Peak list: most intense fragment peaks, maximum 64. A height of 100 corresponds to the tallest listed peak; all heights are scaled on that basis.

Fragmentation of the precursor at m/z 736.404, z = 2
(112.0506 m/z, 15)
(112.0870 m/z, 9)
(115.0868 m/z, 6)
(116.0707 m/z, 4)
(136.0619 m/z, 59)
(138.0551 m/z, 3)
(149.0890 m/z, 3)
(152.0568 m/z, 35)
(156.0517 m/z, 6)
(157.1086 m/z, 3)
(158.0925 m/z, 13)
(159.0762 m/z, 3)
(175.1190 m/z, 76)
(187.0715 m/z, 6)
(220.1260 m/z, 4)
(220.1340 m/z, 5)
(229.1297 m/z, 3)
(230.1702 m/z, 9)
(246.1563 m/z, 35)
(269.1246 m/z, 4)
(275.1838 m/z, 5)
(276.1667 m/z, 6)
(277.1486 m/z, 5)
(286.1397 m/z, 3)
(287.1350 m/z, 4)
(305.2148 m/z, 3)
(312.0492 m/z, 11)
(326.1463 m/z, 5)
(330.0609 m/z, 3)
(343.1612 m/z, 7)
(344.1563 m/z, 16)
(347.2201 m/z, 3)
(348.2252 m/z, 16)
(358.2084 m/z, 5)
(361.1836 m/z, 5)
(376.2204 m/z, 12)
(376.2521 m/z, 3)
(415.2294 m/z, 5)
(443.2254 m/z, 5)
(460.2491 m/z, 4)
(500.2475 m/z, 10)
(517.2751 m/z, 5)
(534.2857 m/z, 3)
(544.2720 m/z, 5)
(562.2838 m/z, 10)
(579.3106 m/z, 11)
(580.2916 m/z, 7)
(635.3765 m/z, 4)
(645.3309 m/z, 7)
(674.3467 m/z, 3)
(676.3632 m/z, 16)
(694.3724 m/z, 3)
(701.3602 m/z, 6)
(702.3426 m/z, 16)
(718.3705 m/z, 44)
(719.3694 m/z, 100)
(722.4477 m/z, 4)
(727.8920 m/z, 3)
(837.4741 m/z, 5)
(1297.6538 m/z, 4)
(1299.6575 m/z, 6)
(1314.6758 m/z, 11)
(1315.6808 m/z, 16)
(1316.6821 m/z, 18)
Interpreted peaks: 112.0870 is R-NH3 immonium; 837.4741 is y4+; 722.4477 is y3+; 305.2148 is cleaved tag; 727.8920 is precursor-NH3++
First choice: [TMTpro]-SQDDRDK[TMTpro] 0.55; something else 0.45
Measured neutral mass: 1470.793 Da

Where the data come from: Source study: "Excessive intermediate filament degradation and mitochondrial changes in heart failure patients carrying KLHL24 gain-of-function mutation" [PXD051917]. This one is from Homo sapiens. Digestion enzyme: trypsin. For these measurements the instrument was Orbitrap Exploris 480 and fragmentation was done by HCD.